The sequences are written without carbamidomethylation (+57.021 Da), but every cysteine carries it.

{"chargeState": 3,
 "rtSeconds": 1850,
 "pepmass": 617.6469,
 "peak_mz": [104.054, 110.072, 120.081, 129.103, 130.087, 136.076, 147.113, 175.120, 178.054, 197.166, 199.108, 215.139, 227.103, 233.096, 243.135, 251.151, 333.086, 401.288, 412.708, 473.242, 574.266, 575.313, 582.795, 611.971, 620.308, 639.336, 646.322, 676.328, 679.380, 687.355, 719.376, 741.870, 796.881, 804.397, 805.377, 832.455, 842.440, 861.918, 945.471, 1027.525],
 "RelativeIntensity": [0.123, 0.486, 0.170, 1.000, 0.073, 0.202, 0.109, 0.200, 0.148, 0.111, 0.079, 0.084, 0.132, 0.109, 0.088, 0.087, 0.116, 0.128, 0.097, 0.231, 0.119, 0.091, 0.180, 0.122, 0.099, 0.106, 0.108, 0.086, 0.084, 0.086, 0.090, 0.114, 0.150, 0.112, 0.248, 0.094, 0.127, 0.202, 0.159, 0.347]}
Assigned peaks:
y1	175.12
y3	401.29
y5	679.38
y6	842.44
y8	1027.53
y9^2	582.80
y10^2	639.34
y13^2	805.38
y14^2	861.92
b5	574.27
b6	687.36
b7^2	412.71
parent-17^3	611.97
int IH	251.15
int CGD	333.09
immonium H	110.07
immonium Y	136.08
Top candidate: KICGDIHGQYYDLLR
Estimated confidence: 0.99
PTMs: only the fixed ones; Formula: C82H127N23O24S; Explained intensity: 45%; Residues the ladder does not order: C3-D5, G8-Q9, Y11-D12

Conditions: Source organism: Homo sapiens. Sample details: strain: HUVEC; material: endothelial cell lysate immunoprecipitate; treatment: VEGF; time: 60 min; method: nanoLC-MS/MS Q Exactive, label-free DDA. Fragment ions were generated by HCD.